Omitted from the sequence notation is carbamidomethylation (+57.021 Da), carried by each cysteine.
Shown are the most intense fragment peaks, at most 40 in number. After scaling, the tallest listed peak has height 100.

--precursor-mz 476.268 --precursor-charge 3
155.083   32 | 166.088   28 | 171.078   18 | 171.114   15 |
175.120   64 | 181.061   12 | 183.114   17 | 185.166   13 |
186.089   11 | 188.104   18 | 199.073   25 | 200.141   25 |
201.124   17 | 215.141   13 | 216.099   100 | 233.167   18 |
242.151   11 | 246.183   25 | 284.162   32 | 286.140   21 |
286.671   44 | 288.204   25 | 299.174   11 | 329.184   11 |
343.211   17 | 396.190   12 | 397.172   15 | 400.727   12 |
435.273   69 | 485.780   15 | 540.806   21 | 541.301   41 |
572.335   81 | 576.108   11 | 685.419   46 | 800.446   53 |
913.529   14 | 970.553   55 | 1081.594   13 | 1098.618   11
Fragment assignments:
mz,ion
175.120,y1+ +R
288.204,y2+ +I
435.273,y3+ +F
572.335,y4+ +H
286.671,y4++
685.419,y5+ +I
343.211,y5++
800.446,y6+ +D
400.727,y6++
913.529,y7+ +L
970.553,y8+ +G
485.780,y8++
1098.618,y9+ +Q
216.099,b2+ +TN
329.184,b3+ +I
1081.594,y9-NH3+
540.806,y9-H2O++
541.301,y9-NH3++
199.073,b2-NH3+
188.104,a2+
171.114,internal-GL
186.089,internal-QG
242.151,internal-IQ
286.140,internal-GLD
299.174,internal-IQG
Rank 1: TNIQGLDIHFIR
P(correct): 99%
Modified residues: none
Elemental formula: C64H103N19O18
Monoisotopic mass: 1425.7728 Da
Intensity explained: 74%
Backbone bonds with an ion: 10 of 11
Organism: Bombyx mori
Neutral mass: 1425.782 Da

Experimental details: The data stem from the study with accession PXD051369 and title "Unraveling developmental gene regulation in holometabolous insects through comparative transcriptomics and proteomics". Organism(s): Bombyx mori. Sample details: material: whole animal; time: egg, freshly laid (white); stage: egg. The proteins were cleaved with trypsin. MS2 spectra: HCD, acquired on Orbitrap Exploris 480.